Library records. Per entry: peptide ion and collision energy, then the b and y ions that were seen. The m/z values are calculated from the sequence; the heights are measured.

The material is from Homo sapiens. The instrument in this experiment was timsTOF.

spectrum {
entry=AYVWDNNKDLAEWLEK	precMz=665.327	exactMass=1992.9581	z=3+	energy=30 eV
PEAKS
[1106.490, 11.27] = b(9)
[888.483, 23.01] = y(7)
[880.436, 11.27] = y(14)²⁺
[830.902, 100.00] = y(13)²⁺
[775.398, 63.38] = y(6)
[737.862, 32.86] = y(12)²⁺
[710.331, 27.22] = b(12)²⁺
[704.361, 18.77] = y(5)
[680.349, 49.29] = y(11)²⁺
[235.108, 72.31] = b(2)
}

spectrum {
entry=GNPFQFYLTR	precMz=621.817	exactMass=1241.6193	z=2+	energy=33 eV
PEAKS
[1071.562, 34.35] = y(8)
[974.509, 22.02] = y(7)
[827.441, 100.00] = y(6)
[699.382, 51.12] = y(5)
[552.314, 26.00] = y(4)
[416.193, 34.79] = b(4)
[389.251, 25.12] = y(3)
}

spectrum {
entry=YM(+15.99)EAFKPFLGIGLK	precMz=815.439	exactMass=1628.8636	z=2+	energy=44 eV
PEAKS
[1319.772, 74.27] = y(12)
[1190.730, 15.71] = y(11)
[1143.554, 59.28] = b(9)
[1119.693, 43.58] = y(10)
[972.624, 50.00] = y(9)
[844.529, 100.00] = y(8)
[747.476, 39.28] = y(7)
[658.254, 50.73] = b(5)
[600.408, 14.28] = y(6)
[511.186, 50.00] = b(4)
[487.324, 65.72] = y(5)
[440.149, 53.56] = b(3)
[311.106, 69.29] = b(2)
[260.197, 20.72] = y(2)
}

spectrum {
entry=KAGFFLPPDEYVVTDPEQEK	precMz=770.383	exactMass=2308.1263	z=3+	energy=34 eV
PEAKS
[1463.757, 38.26] = b(13)
[1102.557, 35.57] = b(10)
[1044.521, 23.49] = y(9)
[973.514, 32.89] = b(9)
[945.452, 55.03] = y(8)
[888.946, 23.49] = b(16)²⁺
[858.487, 6.04] = b(8)
[846.384, 52.34] = y(7)
[840.419, 64.45] = b(15)²⁺
[823.383, 35.57] = y(14)²⁺
[782.906, 35.57] = b(14)²⁺
[745.336, 33.54] = y(6)
[732.382, 59.08] = b(13)²⁺
[682.848, 53.03] = b(12)²⁺
[664.382, 16.77] = b(6)
[633.314, 42.94] = b(11)²⁺
[630.309, 100.00] = y(5)
[551.782, 75.83] = b(10)²⁺
[551.298, 45.63] = b(5)
[473.230, 85.89] = y(8)²⁺
[404.214, 73.14] = y(3)
}

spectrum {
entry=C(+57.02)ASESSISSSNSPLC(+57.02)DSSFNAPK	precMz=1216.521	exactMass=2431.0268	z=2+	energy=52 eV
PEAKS
[1235.573, 71.63] = y(11)
[1197.469, 77.59] = b(12)
[1110.437, 40.31] = b(11)
[822.330, 79.10] = b(8)
[735.298, 73.14] = b(7)
[663.346, 97.02] = y(6)
[622.214, 100.00] = b(6)
[429.246, 50.73] = y(4)
}

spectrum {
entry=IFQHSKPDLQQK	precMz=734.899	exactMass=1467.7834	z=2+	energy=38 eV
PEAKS
[1080.580, 58.11] = y(9)
[953.484, 100.00] = b(8)
[728.394, 12.16] = y(6)
[613.309, 60.79] = b(5)
[526.277, 71.63] = b(4)
[516.314, 91.89] = y(4)
[403.230, 94.58] = y(3)
}

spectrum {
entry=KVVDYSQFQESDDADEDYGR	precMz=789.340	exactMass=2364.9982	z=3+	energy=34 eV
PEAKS
[1546.593, 18.68] = y(13)
[1541.675, 3.16] = b(13)
[1426.649, 10.35] = b(12)
[1399.524, 16.09] = y(12)
[1311.622, 11.21] = b(11)
[1271.466, 29.59] = y(11)
[1224.589, 14.37] = b(10)
[1142.423, 32.18] = y(10)
[1095.547, 15.23] = b(9)
[1069.925, 21.56] = y(18)²⁺
[1067.940, 12.07] = b(18)²⁺
[1055.391, 39.65] = y(9)
[967.488, 43.97] = b(8)
[962.877, 12.35] = y(16)²⁺
[940.364, 30.18] = y(8)
[881.345, 15.23] = y(15)²⁺
[864.373, 22.71] = b(15)²⁺
[837.829, 26.73] = y(14)²⁺
[825.337, 78.76] = y(7)
[820.420, 77.59] = b(7)
[806.860, 16.38] = b(14)²⁺
[773.800, 25.85] = y(13)²⁺
[771.341, 27.00] = b(13)²⁺
[754.300, 100.00] = y(6)
[713.828, 22.71] = b(12)²⁺
[700.266, 24.71] = y(12)²⁺
[692.361, 35.35] = b(6)
[656.314, 32.18] = b(11)²⁺
[639.273, 58.64] = y(5)
[636.237, 28.44] = y(11)²⁺
[612.798, 50.00] = b(10)²⁺
[605.329, 50.29] = b(5)
[571.715, 17.24] = y(10)²⁺
[548.277, 20.97] = b(9)²⁺
[528.199, 43.38] = y(9)²⁺
[510.231, 51.42] = y(4)
[484.248, 31.88] = b(8)²⁺
[470.686, 24.43] = y(8)²⁺
[442.266, 41.67] = b(4)
[413.172, 10.35] = y(7)²⁺
[410.714, 23.85] = b(7)²⁺
[395.204, 53.17] = y(3)
[327.239, 40.53] = b(3)
}

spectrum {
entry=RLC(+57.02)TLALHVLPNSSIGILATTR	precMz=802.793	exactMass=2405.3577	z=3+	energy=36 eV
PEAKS
[1342.769, 12.47] = y(13)
[1229.685, 10.97] = y(12)
[1177.687, 15.71] = b(10)
[1064.603, 25.68] = b(9)
[1018.589, 11.97] = y(10)
[980.064, 22.94] = b(18)²⁺
[965.535, 12.47] = b(8)
[931.557, 12.47] = y(9)
[844.525, 19.70] = y(8)
[838.469, 18.20] = b(15)²⁺
[828.476, 24.44] = b(7)
[789.952, 18.70] = y(15)²⁺
[781.927, 17.46] = b(14)²⁺
[731.441, 15.21] = y(7)
[715.392, 21.69] = b(6)
[694.895, 20.20] = b(12)²⁺
[674.420, 27.69] = y(6)
[671.888, 32.91] = y(13)²⁺
[644.355, 8.23] = b(5)
[615.346, 26.20] = y(12)²⁺
[589.347, 100.00] = b(10)²⁺
[561.336, 21.19] = y(5)
[532.805, 54.59] = b(9)²⁺
[483.271, 39.40] = b(8)²⁺
[448.251, 11.22] = y(4)
}